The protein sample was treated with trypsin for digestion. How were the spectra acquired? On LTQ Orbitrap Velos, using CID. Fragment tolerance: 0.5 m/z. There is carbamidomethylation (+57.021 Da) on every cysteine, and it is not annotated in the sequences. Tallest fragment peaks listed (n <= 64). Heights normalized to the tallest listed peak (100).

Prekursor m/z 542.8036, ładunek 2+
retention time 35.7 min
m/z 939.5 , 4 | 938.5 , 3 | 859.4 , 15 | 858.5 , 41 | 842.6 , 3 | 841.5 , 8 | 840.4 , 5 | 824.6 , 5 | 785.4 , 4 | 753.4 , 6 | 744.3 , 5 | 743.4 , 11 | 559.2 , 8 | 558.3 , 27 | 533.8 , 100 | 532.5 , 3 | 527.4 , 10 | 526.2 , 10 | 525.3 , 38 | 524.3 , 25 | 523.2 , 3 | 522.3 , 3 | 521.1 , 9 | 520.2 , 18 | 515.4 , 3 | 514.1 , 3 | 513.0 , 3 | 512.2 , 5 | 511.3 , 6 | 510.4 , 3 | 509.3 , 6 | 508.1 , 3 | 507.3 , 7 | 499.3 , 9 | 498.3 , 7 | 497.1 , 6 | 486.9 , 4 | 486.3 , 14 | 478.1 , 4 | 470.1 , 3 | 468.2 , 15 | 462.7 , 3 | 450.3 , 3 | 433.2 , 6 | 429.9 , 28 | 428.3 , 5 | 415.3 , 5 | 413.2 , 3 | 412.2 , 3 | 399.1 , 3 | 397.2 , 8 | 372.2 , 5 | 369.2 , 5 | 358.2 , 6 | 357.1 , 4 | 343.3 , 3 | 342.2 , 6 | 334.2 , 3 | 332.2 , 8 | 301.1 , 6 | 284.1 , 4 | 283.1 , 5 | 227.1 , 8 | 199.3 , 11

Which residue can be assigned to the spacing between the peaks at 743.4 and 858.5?
The interval measures 115.1 and matches aspartate (D), residue mass 115.0.

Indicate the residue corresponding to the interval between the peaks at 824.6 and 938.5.
A difference of 113.9 is observed; it matches asparagine (N), residue mass 114.0.

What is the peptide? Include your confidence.
LLDGKPEANK, almost certain, 99%

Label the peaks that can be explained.
332.2 [y3] | 558.3 [y5] | 743.4 [y7] | 858.5 [y8] | 429.9 [y8(2+)] | 486.3 [y9(2+)] | 227.1 [b2] | 342.2 [b3] | 399.1 [b4] | 527.4 [b5] | 753.4 [b7] | 824.6 [b8] | 938.5 [b9] | 840.4 [y8-18] | 841.5 [y8-17] | 509.3 [b5-18] | 199.3 [a2] | 499.3 [a5] | 533.8 [parent-18(2+)] | 559.2 [y5 M+1] | 744.3 [y7 M+1] | 842.6 [y8-17 M+1] | 859.4 [y8 M+1]

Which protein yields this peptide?
Superoxide dismutase (sodB, Q1D2Y6), residues 42 to 51.